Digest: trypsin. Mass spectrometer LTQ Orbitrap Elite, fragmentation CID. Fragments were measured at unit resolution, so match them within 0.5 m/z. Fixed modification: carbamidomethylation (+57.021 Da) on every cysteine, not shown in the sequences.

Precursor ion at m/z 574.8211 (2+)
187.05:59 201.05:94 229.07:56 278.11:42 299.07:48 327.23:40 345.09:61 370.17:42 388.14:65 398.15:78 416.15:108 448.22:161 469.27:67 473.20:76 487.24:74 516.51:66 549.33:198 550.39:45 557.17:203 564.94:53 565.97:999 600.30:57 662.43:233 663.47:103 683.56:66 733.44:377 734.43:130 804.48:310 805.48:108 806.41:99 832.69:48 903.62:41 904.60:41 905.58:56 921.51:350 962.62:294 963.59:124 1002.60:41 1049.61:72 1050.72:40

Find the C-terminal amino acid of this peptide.
Lysine, i.e. K.

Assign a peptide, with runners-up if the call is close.
VSGTAALTGLMK [0.99]

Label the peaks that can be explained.
| m/z | ion |
|---|---|
| 187.05 | b2 |
| 278.11 | y2 |
| 327.23 | b4-H2O |
| 345.09 | b4 |
| 388.14 | a5 |
| 398.15 | b5-H2O |
| 416.15 | b5 |
| 448.22 | y4 |
| 469.27 | b6-H2O |
| 487.24 | b6 |
| 549.33 | y5 |
| 550.39 | y5 isotope |
| 565.97 | prec-H2O++ |
| 600.30 | b7 |
| 662.43 | y6 |
| 663.47 | y6 isotope |
| 733.44 | y7 |
| 734.43 | y7 isotope |
| 804.48 | y8 |
| 805.48 | y8 isotope |
| 905.58 | y9 |
| 962.62 | y10 |
| 963.59 | y10 isotope |
| 1002.60 | b11 |
| 1049.61 | y11 |
| 1050.72 | y11 isotope |

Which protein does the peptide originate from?
Uncharacterized protein YpuA (DUF1002 family) (HNR31_000063, A0A7W0BYD4), residues 135 to 146.

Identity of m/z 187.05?
That peak, m/z 187.05, is b2: the first 2 residues (VS), charge 1+.